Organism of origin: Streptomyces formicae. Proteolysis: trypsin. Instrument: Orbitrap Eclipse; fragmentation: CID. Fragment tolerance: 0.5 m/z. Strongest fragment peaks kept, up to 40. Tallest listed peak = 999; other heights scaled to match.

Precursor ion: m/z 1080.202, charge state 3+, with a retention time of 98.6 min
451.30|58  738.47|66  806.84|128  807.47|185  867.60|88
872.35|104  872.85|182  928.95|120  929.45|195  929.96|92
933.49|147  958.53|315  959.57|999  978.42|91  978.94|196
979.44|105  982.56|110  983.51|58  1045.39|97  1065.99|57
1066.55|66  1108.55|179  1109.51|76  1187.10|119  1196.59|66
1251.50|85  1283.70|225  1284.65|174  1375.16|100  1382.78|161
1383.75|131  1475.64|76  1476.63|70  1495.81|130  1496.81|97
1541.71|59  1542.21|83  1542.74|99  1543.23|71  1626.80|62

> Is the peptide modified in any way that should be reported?
Yes. The peptide carries the following: a TMTpro tag on the N-terminus, carbamidomethylation on C5 and a TMTpro tag on K24.

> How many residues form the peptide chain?
It contains 24 residues.

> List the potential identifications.
* [+304.2071]-ADGTC[+57.0215]AIDYGFHMIVSDVDESSLK[+304.2071] (prob. 0.99)

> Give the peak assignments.
y1+: 451.30
y4+: 738.47
y5+: 867.60
y6+: 982.56
y8+: 1196.59
y9+: 1283.70
y10+: 1382.78
y11+: 1495.81
y12+: 1626.80
y16++: 1065.99
y22++: 1375.16
b8+: 1108.55
b11+: 1475.64
b12++: 806.84
b13++: 872.85
b14++: 928.95
b15++: 978.94
b20++: 1251.50
y6+ M+1: 983.51
b8+ M+1: 1109.51
y9+ M+1: 1284.65
y10+ M+1: 1383.75
b11+ M+1: 1476.63
y11+ M+1: 1496.81

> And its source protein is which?
D-hydantoinase (KY5_6703, A0A291QJ36), residues 116 to 139.

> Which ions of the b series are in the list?
b8, b11, b12, b13, b14, b15 and b20.